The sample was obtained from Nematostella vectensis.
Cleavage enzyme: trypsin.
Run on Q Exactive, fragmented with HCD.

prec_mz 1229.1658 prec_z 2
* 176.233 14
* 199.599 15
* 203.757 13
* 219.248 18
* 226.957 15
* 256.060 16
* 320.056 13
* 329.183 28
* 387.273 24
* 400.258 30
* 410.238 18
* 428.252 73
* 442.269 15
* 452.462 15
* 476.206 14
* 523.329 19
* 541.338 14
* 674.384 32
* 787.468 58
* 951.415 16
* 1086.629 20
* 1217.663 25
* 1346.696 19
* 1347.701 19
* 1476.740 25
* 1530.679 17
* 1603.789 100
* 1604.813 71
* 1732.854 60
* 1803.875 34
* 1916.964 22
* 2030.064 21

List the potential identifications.
GSALVILAEGAEEMEAVITADVLR 90%

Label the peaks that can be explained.
* 329.183 = b4
* 387.273 = y3
* 400.258 = a5
* 410.238 = b5-H2O
* 428.252 = b5
* 523.329 = b6-H2O
* 541.338 = b6
* 674.384 = y6
* 787.468 = y7
* 1086.629 = y10
* 1217.663 = y11
* 1346.696 = y12
* 1347.701 = y12 iso1
* 1603.789 = y15
* 1732.854 = y16
* 1803.875 = y17
* 1916.964 = y18
* 2030.064 = y19